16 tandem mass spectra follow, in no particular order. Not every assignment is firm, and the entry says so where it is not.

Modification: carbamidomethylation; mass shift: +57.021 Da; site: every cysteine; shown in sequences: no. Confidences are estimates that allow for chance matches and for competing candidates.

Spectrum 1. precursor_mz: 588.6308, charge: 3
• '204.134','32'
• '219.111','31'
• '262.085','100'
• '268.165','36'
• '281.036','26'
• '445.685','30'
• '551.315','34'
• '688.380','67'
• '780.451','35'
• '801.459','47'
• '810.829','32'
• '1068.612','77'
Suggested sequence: NM(ox)AFSEPAVLHSFLGK
P(correct): 0.90
From protein: Uroporphyrinogen decarboxylase (hemE, B1XIF6)
Assignments:
• '204.134','32' "y2"
• '219.111','31' "internal AF"
• '262.085','100' "b2"
• '268.165','36' "internal PAV"
• '281.036','26' "?"
• '445.685','30' "?"
• '551.315','34' "y5"
• '688.380','67' "y6"
• '780.451','35' "?"
• '801.459','47' "y7"
• '810.829','32' "?"
• '1068.612','77' "y10"

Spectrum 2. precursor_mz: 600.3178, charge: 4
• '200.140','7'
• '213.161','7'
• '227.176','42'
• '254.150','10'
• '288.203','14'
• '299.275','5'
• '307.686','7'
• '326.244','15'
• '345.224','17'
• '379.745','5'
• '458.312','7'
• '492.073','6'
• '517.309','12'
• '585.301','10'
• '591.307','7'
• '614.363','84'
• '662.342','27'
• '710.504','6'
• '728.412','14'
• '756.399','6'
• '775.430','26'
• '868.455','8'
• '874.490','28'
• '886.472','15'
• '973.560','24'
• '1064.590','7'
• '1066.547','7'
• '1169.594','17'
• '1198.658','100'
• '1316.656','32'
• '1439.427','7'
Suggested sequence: YKDHLVNLDAFPVGTNPTQIR
P(correct): 0.90
From protein: Glucosylglycerol-phosphate synthase (ggpS, O65979)
Assignments:
• '200.140','7' "?"
• '213.161','7' "?"
• '227.176','42' "?"
• '254.150','10' "internal PVG"
• '288.203','14' "y2"
• '299.275','5' "?"
• '307.686','7' "y5²⁺"
• '326.244','15' "?"
• '345.224','17' "?"
• '379.745','5' "?"
• '458.312','7' "?"
• '492.073','6' "?"
• '517.309','12' "y4"
• '585.301','10' "b10²⁺"
• '591.307','7' "?"
• '614.363','84' "y5"
• '662.342','27' "?"
• '710.504','6' "?"
• '728.412','14' "y6"
• '756.399','6' "b6"
• '775.430','26' "?"
• '868.455','8' "y8-H2O"
• '874.490','28' "?"
• '886.472','15' "y8"
• '973.560','24' "?"
• '1064.590','7' "y10-H2O"
• '1066.547','7' "?"
• '1169.594','17' "b10"
• '1198.658','100' "?"
• '1316.656','32' "b11"
• '1439.427','7' "?"

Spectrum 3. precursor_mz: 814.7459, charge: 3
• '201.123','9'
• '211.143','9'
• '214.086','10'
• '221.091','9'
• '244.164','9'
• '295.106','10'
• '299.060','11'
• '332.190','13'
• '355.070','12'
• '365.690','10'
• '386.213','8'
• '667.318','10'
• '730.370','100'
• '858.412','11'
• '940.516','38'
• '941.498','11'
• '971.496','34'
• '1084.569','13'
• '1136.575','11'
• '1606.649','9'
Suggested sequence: KDIISGDELISDDTPIPSDVQGK
P(correct): 0.90
From protein: DNA-directed RNA polymerase subunit beta' (rpoC2, B1XHW1)
Assignments:
• '201.123','9' "internal IS"
• '211.143','9' "internal PI"
• '214.086','10' "?"
• '221.091','9' "?"
• '244.164','9' "?"
• '295.106','10' "?"
• '299.060','11' "?"
• '332.190','13' "y3"
• '355.070','12' "?"
• '365.690','10' "y7²⁺"
• '386.213','8' "?"
• '667.318','10' "?"
• '730.370','100' "y7"
• '858.412','11' "b8"
• '940.516','38' "y9"
• '941.498','11' "?"
• '971.496','34' "b9"
• '1084.569','13' "b10"
• '1136.575','11' "?"
• '1606.649','9' "?"

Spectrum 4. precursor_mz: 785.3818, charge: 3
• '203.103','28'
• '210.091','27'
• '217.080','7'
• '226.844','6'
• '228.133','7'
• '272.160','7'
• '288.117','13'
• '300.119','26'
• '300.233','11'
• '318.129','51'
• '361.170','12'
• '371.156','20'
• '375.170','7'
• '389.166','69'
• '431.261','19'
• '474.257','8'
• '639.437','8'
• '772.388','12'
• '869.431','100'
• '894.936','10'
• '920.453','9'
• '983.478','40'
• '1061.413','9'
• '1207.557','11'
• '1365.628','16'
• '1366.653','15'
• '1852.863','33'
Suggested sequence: TTDAIGGIM(ox)ISASHNPPEDNGIK
P(correct): 0.90
From protein: Phosphoglucosamine mutase (glmM, B1XP15)
Assignments:
• '203.103','28' "b2"
• '210.091','27' "?"
• '217.080','7' "internal TD"
• '226.844','6' "?"
• '228.133','7' "internal IGG"
• '272.160','7' "internal ISA"
• '288.117','13' "internal TDA"
• '300.119','26' "b3-H2O"
• '300.233','11' "?"
• '318.129','51' "b3"
• '361.170','12' "a4"
• '371.156','20' "b4-H2O"
• '375.170','7' "internal GGIM(ox)"
• '389.166','69' "b4"
• '431.261','19' "y4"
• '474.257','8' "?"
• '639.437','8' "?"
• '772.388','12' "y7"
• '869.431','100' "y8"
• '894.936','10' "?"
• '920.453','9' "?"
• '983.478','40' "y9"
• '1061.413','9' "?"
• '1207.557','11' "y11"
• '1365.628','16' "y13"
• '1366.653','15' "?"
• '1852.863','33' "y18"

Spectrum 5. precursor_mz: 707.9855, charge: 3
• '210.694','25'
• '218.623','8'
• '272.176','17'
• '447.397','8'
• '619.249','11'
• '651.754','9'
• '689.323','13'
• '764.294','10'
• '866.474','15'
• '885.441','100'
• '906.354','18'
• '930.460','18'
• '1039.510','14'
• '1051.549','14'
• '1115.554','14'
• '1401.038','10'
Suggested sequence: M(ox)DESIDQALAM(ox)PVEEQQR
P(correct): 0.60
Assignments:
• '210.694','25' "?"
• '218.623','8' "?"
• '272.176','17' "?"
• '447.397','8' "?"
• '619.249','11' "?"
• '651.754','9' "?"
• '689.323','13' "y5"
• '764.294','10' "?"
• '866.474','15' "?"
• '885.441','100' "y7"
• '906.354','18' "b8"
• '930.460','18' "y16²⁺"
• '1039.510','14' "y9-CH4SO"
• '1051.549','14' "?"
• '1115.554','14' "?"
• '1401.038','10' "?"

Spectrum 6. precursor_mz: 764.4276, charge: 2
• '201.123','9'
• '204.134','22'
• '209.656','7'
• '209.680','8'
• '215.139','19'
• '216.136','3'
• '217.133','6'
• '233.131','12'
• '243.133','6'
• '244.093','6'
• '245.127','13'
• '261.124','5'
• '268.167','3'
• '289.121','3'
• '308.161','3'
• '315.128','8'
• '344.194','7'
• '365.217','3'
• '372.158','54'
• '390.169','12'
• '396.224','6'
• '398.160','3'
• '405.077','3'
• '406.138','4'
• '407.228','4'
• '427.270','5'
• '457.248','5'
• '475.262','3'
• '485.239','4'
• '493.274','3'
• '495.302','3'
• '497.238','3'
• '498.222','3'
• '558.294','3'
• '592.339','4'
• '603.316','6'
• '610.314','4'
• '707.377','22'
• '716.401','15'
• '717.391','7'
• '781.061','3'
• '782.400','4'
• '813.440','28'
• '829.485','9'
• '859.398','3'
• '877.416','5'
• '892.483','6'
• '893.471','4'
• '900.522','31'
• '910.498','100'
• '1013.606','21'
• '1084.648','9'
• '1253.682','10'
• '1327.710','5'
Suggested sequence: TVDQAIALIQAGATR
P(correct): 0.99
From protein: Deoxyribose-phosphate aldolase (deoC, B1XI10)
Assignments:
• '201.123','9' "b2"
• '204.134','22' "?"
• '209.656','7' "?"
• '209.680','8' "?"
• '215.139','19' "?"
• '216.136','3' "?"
• '217.133','6' "?"
• '233.131','12' "?"
• '243.133','6' "?"
• '244.093','6' "?"
• '245.127','13' "?"
• '261.124','5' "?"
• '268.167','3' "?"
• '289.121','3' "?"
• '308.161','3' "?"
• '315.128','8' "internal DQA"
• '344.194','7' "?"
• '365.217','3' "?"
• '372.158','54' "?"
• '390.169','12' "?"
• '396.224','6' "?"
• '398.160','3' "?"
• '405.077','3' "?"
• '406.138','4' "?"
• '407.228','4' "?"
• '427.270','5' "?"
• '457.248','5' "y5-H2O"
• '475.262','3' "y5"
• '485.239','4' "?"
• '493.274','3' "?"
• '495.302','3' "?"
• '497.238','3' "b5-H2O"
• '498.222','3' "b5-NH3"
• '558.294','3' "?"
• '592.339','4' "?"
• '603.316','6' "y6"
• '610.314','4' "b6-H2O"
• '707.377','22' "?"
• '716.401','15' "y7"
• '717.391','7' "?"
• '781.061','3' "?"
• '782.400','4' "?"
• '813.440','28' "?"
• '829.485','9' "y8"
• '859.398','3' "?"
• '877.416','5' "?"
• '892.483','6' "?"
• '893.471','4' "?"
• '900.522','31' "y9"
• '910.498','100' "?"
• '1013.606','21' "y10"
• '1084.648','9' "y11"
• '1253.682','10' "?"
• '1327.710','5' "?"

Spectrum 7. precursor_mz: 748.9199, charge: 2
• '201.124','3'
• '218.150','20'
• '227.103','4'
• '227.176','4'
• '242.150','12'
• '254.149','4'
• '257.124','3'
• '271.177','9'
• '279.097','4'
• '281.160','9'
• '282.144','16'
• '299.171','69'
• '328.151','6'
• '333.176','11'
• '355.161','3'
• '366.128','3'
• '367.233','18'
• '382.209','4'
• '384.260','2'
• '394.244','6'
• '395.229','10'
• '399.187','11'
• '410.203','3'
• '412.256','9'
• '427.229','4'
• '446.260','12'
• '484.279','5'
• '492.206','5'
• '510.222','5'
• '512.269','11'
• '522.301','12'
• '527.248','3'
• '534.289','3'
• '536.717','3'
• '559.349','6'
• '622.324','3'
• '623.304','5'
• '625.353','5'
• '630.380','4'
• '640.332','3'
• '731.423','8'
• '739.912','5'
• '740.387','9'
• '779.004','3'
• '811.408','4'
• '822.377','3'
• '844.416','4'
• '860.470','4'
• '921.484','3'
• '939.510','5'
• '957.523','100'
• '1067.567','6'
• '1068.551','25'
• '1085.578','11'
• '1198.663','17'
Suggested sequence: QGLIQPETAIIDAK
P(correct): 0.99
From protein: N-acetyl-gamma-glutamyl-phosphate reductase (argC, B1XIA1)
Assignments:
• '201.124','3' "y2-NH3"
• '218.150','20' "y2"
• '227.103','4' "internal PE"
• '227.176','4' "internal LI"
• '242.150','12' "internal IQ"
• '254.149','4' "?"
• '257.124','3' "?"
• '271.177','9' "a3"
• '279.097','4' "?"
• '281.160','9' "b3-H2O"
• '282.144','16' "b3-NH3"
• '299.171','69' "b3"
• '328.151','6' "internal PET"
• '333.176','11' "y3"
• '355.161','3' "internal QPE"
• '366.128','3' "?"
• '367.233','18' "?"
• '382.209','4' "?"
• '384.260','2' "a4"
• '394.244','6' "b4-H2O"
• '395.229','10' "b4-NH3"
• '399.187','11' "internal PETA"
• '410.203','3' "?"
• '412.256','9' "b4"
• '427.229','4' "?"
• '446.260','12' "y4"
• '484.279','5' "?"
• '492.206','5' "?"
• '510.222','5' "?"
• '512.269','11' "internal PETAI"
• '522.301','12' "b5-H2O"
• '527.248','3' "?"
• '534.289','3' "y10-H2O²⁺"
• '536.717','3' "?"
• '559.349','6' "y5"
• '622.324','3' "?"
• '623.304','5' "?"
• '625.353','5' "internal PETAII"
• '630.380','4' "y6"
• '640.332','3' "?"
• '731.423','8' "y7"
• '739.912','5' "precursor-H2O²⁺"
• '740.387','9' "?"
• '779.004','3' "?"
• '811.408','4' "?"
• '822.377','3' "?"
• '844.416','4' "?"
• '860.470','4' "y8"
• '921.484','3' "?"
• '939.510','5' "y9-H2O"
• '957.523','100' "y9"
• '1067.567','6' "y10-H2O"
• '1068.551','25' "y10-NH3"
• '1085.578','11' "y10"
• '1198.663','17' "y11"

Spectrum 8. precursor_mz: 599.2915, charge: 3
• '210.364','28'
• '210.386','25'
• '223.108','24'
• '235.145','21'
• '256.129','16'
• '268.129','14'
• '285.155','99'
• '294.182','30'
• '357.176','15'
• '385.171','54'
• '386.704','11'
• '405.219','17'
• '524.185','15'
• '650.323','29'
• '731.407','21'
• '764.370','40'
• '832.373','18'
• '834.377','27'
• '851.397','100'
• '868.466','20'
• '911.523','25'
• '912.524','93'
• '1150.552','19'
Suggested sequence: GQVYPTGELSNNNQFK
P(correct): 0.90
From protein: Cytochrome f (petA, P26293)
Assignments:
• '210.364','28' "?"
• '210.386','25' "?"
• '223.108','24' "?"
• '235.145','21' "?"
• '256.129','16' "internal PTG"
• '268.129','14' "b3-NH3"
• '285.155','99' "b3"
• '294.182','30' "y2"
• '357.176','15' "?"
• '385.171','54' "internal PTGE"
• '386.704','11' "?"
• '405.219','17' "y3-NH3"
• '524.185','15' "?"
• '650.323','29' "y5"
• '731.407','21' "?"
• '764.370','40' "y6"
• '832.373','18' "b8"
• '834.377','27' "y7-NH3"
• '851.397','100' "y7"
• '868.466','20' "?"
• '911.523','25' "?"
• '912.524','93' "?"
• '1150.552','19' "y10"

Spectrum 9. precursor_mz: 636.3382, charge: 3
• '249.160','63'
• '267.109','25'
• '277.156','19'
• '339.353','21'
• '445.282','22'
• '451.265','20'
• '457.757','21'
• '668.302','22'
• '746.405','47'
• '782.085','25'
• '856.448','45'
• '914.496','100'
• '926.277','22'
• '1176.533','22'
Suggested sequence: YLEHSLLHPAATEAQVK
P(correct): 0.90
From protein: Deoxyribose-phosphate aldolase (deoC, B1XI10)
Assignments:
• '249.160','63' "a2"
• '267.109','25' "internal EH"
• '277.156','19' "b2"
• '339.353','21' "?"
• '445.282','22' "y4"
• '451.265','20' "internal HSLL"
• '457.757','21' "y9²⁺"
• '668.302','22' "?"
• '746.405','47' "y7"
• '782.085','25' "?"
• '856.448','45' "b7"
• '914.496','100' "y9"
• '926.277','22' "?"
• '1176.533','22' "?"

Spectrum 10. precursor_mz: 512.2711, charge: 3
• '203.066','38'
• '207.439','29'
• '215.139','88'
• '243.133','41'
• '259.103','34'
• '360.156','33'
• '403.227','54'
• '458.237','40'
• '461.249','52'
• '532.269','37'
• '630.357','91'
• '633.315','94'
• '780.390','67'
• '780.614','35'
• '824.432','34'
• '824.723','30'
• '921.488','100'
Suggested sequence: DSGQLIPGHGGILDR
P(correct): 0.90
From protein: phosphatidate cytidylyltransferase (L3556_06280, A0ABT6EXS0)
Assignments:
• '203.066','38' "b2"
• '207.439','29' "?"
• '215.139','88' "?"
• '243.133','41' "?"
• '259.103','34' "?"
• '360.156','33' "?"
• '403.227','54' "y3"
• '458.237','40' "?"
• '461.249','52' "y9²⁺"
• '532.269','37' "?"
• '630.357','91' "y6"
• '633.315','94' "?"
• '780.390','67' "?"
• '780.614','35' "?"
• '824.432','34' "y8"
• '824.723','30' "?"
• '921.488','100' "y9"

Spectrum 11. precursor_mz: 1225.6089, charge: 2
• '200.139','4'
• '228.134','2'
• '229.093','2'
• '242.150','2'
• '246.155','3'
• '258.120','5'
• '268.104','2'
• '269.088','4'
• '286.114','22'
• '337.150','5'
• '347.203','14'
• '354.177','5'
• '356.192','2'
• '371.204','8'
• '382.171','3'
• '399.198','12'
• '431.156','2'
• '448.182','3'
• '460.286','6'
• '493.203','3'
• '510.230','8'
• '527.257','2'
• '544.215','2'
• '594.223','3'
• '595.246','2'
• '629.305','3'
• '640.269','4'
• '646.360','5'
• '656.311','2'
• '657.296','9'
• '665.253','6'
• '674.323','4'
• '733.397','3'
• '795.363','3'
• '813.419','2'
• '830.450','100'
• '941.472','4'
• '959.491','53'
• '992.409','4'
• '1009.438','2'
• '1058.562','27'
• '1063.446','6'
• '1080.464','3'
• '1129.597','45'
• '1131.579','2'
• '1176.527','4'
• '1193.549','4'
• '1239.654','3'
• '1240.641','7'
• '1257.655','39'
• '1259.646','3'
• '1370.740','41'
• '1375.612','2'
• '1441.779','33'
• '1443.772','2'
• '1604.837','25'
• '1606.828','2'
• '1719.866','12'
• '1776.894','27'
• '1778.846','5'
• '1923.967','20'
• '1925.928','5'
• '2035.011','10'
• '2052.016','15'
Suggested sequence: GNNIQFGDYALQAVEPSWITAR
P(correct): 0.99
From protein: Large ribosomal subunit protein uL16 (rplP, B1XJT2)
Assignments:
• '200.139','4' "internal NI-CO"
• '228.134','2' "internal NI"
• '229.093','2' "internal NN"
• '242.150','2' "internal IQ"
• '246.155','3' "y2"
• '258.120','5' "a3"
• '268.104','2' "b3-H2O"
• '269.088','4' "b3-NH3"
• '286.114','22' "b3"
• '337.150','5' "?"
• '347.203','14' "y3"
• '354.177','5' "?"
• '356.192','2' "internal NIQ"
• '371.204','8' "a4"
• '382.171','3' "b4-NH3"
• '399.198','12' "b4"
• '431.156','2' "?"
• '448.182','3' "internal QFGD"
• '460.286','6' "y4"
• '493.203','3' "?"
• '510.230','8' "b5-NH3"
• '527.257','2' "b5"
• '544.215','2' "?"
• '594.223','3' "?"
• '595.246','2' "?"
• '629.305','3' "?"
• '640.269','4' "?"
• '646.360','5' "y5"
• '656.311','2' "b6-H2O"
• '657.296','9' "b6-NH3"
• '665.253','6' "?"
• '674.323','4' "b6"
• '733.397','3' "y6"
• '795.363','3' "?"
• '813.419','2' "y7-NH3"
• '830.450','100' "y7"
• '941.472','4' "?"
• '959.491','53' "y8"
• '992.409','4' "b9-NH3"
• '1009.438','2' "b9"
• '1058.562','27' "y9"
• '1063.446','6' "b10-NH3"
• '1080.464','3' "b10"
• '1129.597','45' "y10"
• '1131.579','2' "?"
• '1176.527','4' "b11-NH3"
• '1193.549','4' "b11"
• '1239.654','3' "y11-H2O"
• '1240.641','7' "?"
• '1257.655','39' "y11"
• '1259.646','3' "?"
• '1370.740','41' "y12"
• '1375.612','2' "b13-NH3"
• '1441.779','33' "y13"
• '1443.772','2' "?"
• '1604.837','25' "y14"
• '1606.828','2' "?"
• '1719.866','12' "y15"
• '1776.894','27' "y16"
• '1778.846','5' "?"
• '1923.967','20' "y17"
• '1925.928','5' "?"
• '2035.011','10' "?"
• '2052.016','15' "y18"

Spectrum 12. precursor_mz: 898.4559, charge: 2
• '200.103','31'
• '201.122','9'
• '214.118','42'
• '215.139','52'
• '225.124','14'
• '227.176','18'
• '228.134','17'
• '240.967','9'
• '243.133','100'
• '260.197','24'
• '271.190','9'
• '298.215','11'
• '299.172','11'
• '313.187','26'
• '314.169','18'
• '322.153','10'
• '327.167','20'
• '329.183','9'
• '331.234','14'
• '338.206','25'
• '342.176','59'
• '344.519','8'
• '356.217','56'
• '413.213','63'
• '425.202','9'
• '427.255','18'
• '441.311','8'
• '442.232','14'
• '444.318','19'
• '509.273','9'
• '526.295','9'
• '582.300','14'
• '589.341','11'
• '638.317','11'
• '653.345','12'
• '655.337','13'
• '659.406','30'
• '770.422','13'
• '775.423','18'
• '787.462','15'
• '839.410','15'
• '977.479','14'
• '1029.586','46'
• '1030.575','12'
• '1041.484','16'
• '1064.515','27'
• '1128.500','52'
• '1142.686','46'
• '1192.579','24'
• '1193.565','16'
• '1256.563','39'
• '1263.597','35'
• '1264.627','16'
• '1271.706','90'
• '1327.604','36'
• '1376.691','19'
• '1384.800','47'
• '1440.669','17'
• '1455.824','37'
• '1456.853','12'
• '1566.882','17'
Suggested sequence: EILLAQSSDWAFIM(ox)R
P(correct): 0.99
From protein: Glycoside hydrolase family 57 protein (L3556_15500, A0ABT6F3C7)
Assignments:
• '200.103','31' "?"
• '201.122','9' "?"
• '214.118','42' "?"
• '215.139','52' "a2"
• '225.124','14' "b2-H2O"
• '227.176','18' "?"
• '228.134','17' "?"
• '240.967','9' "?"
• '243.133','100' "b2"
• '260.197','24' "?"
• '271.190','9' "?"
• '298.215','11' "?"
• '299.172','11' "?"
• '313.187','26' "internal LAQ"
• '314.169','18' "?"
• '322.153','10' "y2"
• '327.167','20' "?"
• '329.183','9' "?"
• '331.234','14' "?"
• '338.206','25' "b3-H2O"
• '342.176','59' "?"
• '344.519','8' "?"
• '356.217','56' "b3"
• '413.213','63' "?"
• '425.202','9' "?"
• '427.255','18' "?"
• '441.311','8' "?"
• '442.232','14' "?"
• '444.318','19' "?"
• '509.273','9' "?"
• '526.295','9' "?"
• '582.300','14' "y4"
• '589.341','11' "y5-CH4SO"
• '638.317','11' "?"
• '653.345','12' "y5"
• '655.337','13' "?"
• '659.406','30' "?"
• '770.422','13' "?"
• '775.423','18' "y6-CH4SO"
• '787.462','15' "?"
• '839.410','15' "y6"
• '977.479','14' "y8-CH4SO"
• '1029.586','46' "?"
• '1030.575','12' "?"
• '1041.484','16' "y8"
• '1064.515','27' "y9-CH4SO"
• '1128.500','52' "y9"
• '1142.686','46' "?"
• '1192.579','24' "?"
• '1193.565','16' "?"
• '1256.563','39' "y10"
• '1263.597','35' "?"
• '1264.627','16' "?"
• '1271.706','90' "?"
• '1327.604','36' "y11"
• '1376.691','19' "y12-CH4SO"
• '1384.800','47' "?"
• '1440.669','17' "y12"
• '1455.824','37' "?"
• '1456.853','12' "?"
• '1566.882','17' "?"

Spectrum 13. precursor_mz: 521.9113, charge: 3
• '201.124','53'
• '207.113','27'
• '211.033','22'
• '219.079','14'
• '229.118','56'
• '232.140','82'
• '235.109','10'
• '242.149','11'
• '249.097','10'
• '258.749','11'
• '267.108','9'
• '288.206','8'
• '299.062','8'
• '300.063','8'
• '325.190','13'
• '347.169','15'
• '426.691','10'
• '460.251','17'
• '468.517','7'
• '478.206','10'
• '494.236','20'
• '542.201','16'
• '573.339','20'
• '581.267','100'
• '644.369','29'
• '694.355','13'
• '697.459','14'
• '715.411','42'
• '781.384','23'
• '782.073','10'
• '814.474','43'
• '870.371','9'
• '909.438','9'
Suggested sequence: M(ox)QEHIQSISFDGR
P(correct): 0.99
From protein: Polyribonucleotide nucleotidyltransferase (pnp, B1XJU0)
Assignments:
• '201.124','53' "?"
• '207.113','27' "?"
• '211.033','22' "?"
• '219.079','14' "?"
• '229.118','56' "?"
• '232.140','82' "y2"
• '235.109','10' "?"
• '242.149','11' "?"
• '249.097','10' "?"
• '258.749','11' "?"
• '267.108','9' "?"
• '288.206','8' "?"
• '299.062','8' "?"
• '300.063','8' "?"
• '325.190','13' "?"
• '347.169','15' "y3"
• '426.691','10' "b7-H2O²⁺"
• '460.251','17' "?"
• '468.517','7' "?"
• '478.206','10' "b4-CH4SO"
• '494.236','20' "y4"
• '542.201','16' "b4"
• '573.339','20' "?"
• '581.267','100' "y5"
• '644.369','29' "?"
• '694.355','13' "y6"
• '697.459','14' "?"
• '715.411','42' "?"
• '781.384','23' "y7"
• '782.073','10' "?"
• '814.474','43' "?"
• '870.371','9' "b7"
• '909.438','9' "y8"

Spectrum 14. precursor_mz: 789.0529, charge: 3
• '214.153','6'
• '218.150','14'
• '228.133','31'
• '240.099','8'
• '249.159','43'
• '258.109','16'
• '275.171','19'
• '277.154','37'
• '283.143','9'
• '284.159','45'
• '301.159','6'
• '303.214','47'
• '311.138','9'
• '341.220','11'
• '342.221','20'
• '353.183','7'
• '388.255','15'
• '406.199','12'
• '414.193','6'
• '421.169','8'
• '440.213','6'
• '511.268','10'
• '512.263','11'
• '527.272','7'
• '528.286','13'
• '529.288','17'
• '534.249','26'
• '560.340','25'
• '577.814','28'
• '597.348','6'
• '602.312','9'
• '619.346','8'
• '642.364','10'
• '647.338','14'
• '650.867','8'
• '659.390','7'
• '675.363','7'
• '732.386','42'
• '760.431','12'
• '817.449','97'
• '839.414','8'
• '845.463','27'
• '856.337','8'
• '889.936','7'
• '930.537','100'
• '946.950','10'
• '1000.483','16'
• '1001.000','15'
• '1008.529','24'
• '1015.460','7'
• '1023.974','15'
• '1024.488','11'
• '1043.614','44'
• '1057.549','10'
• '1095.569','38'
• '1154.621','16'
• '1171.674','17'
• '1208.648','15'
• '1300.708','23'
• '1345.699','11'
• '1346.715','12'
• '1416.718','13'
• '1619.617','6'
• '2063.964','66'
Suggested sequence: STIGNNTNM(ox)AHLSYIGDATLGAK
P(correct): 0.99
From protein: Bifunctional protein GlmU (glmU, B1XLT6)
Assignments:
• '214.153','6' "?"
• '218.150','14' "y2"
• '228.133','31' "?"
• '240.099','8' "?"
• '249.159','43' "?"
• '258.109','16' "?"
• '275.171','19' "y3"
• '277.154','37' "?"
• '283.143','9' "?"
• '284.159','45' "b3-H2O"
• '301.159','6' "?"
• '303.214','47' "?"
• '311.138','9' "?"
• '341.220','11' "?"
• '342.221','20' "?"
• '353.183','7' "?"
• '388.255','15' "y4"
• '406.199','12' "?"
• '414.193','6' "?"
• '421.169','8' "?"
• '440.213','6' "?"
• '511.268','10' "?"
• '512.263','11' "?"
• '527.272','7' "?"
• '528.286','13' "?"
• '529.288','17' "?"
• '534.249','26' "?"
• '560.340','25' "y6"
• '577.814','28' "?"
• '597.348','6' "?"
• '602.312','9' "?"
• '619.346','8' "?"
• '642.364','10' "?"
• '647.338','14' "?"
• '650.867','8' "?"
• '659.390','7' "?"
• '675.363','7' "y7"
• '732.386','42' "y8"
• '760.431','12' "?"
• '817.449','97' "?"
• '839.414','8' "y16²⁺"
• '845.463','27' "y9"
• '856.337','8' "?"
• '889.936','7' "y17²⁺"
• '930.537','100' "?"
• '946.950','10' "y18²⁺"
• '1000.483','16' "?"
• '1001.000','15' "?"
• '1008.529','24' "y10"
• '1015.460','7' "?"
• '1023.974','15' "y20-NH3²⁺"
• '1024.488','11' "?"
• '1043.614','44' "?"
• '1057.549','10' "?"
• '1095.569','38' "y11"
• '1154.621','16' "?"
• '1171.674','17' "?"
• '1208.648','15' "y12"
• '1300.708','23' "?"
• '1345.699','11' "y13"
• '1346.715','12' "?"
• '1416.718','13' "?"
• '1619.617','6' "?"
• '2063.964','66' "y20"

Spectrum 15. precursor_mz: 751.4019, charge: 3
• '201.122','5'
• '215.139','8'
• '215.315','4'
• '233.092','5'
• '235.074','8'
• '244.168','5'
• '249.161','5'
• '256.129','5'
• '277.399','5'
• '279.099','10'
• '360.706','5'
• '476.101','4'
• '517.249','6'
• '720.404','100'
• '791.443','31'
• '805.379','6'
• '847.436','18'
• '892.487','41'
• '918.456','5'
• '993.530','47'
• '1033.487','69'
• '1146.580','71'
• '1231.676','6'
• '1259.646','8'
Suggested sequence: LEREYNLDLITTAPSVVYR
P(correct): 0.90
From protein: Elongation factor 4 (lepA, B1XK44)
Assignments:
• '201.122','5' "?"
• '215.139','8' "a2"
• '215.315','4' "?"
• '233.092','5' "?"
• '235.074','8' "?"
• '244.168','5' "?"
• '249.161','5' "?"
• '256.129','5' "b4-NH3²⁺"
• '277.399','5' "?"
• '279.099','10' "?"
• '360.706','5' "y6²⁺"
• '476.101','4' "?"
• '517.249','6' "b8²⁺"
• '720.404','100' "y6"
• '791.443','31' "y7"
• '805.379','6' "b6"
• '847.436','18' "?"
• '892.487','41' "y8"
• '918.456','5' "b7"
• '993.530','47' "y9"
• '1033.487','69' "b8"
• '1146.580','71' "b9"
• '1231.676','6' "?"
• '1259.646','8' "b10"

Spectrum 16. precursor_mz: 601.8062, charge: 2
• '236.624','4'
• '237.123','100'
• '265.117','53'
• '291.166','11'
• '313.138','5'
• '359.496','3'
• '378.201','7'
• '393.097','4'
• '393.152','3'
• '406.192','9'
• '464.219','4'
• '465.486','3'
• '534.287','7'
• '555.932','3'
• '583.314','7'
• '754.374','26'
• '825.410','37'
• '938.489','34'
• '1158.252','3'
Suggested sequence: TYLAGYKDGSK
P(correct): 0.99
From protein: Cytochrome c6 (petJ, O30881)
Assignments:
• '236.624','4' "?"
• '237.123','100' "a2"
• '265.117','53' "b2"
• '291.166','11' "y3"
• '313.138','5' "?"
• '359.496','3' "?"
• '378.201','7' "b3"
• '393.097','4' "?"
• '393.152','3' "?"
• '406.192','9' "y4"
• '464.219','4' "?"
• '465.486','3' "?"
• '534.287','7' "y5"
• '555.932','3' "?"
• '583.314','7' "?"
• '754.374','26' "y7"
• '825.410','37' "y8"
• '938.489','34' "y9"
• '1158.252','3' "?"

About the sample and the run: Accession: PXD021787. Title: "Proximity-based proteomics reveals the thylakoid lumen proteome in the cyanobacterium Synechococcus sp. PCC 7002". Species listed for the study: Synechococcus sp. and Picosynechococcus sp. PCC 7002. The peptides result from digestion with trypsin. MS used: Q Exactive HF-X. Peaks come from MaxQuant's processed lists, in which most multiply charged fragments are given as 1+.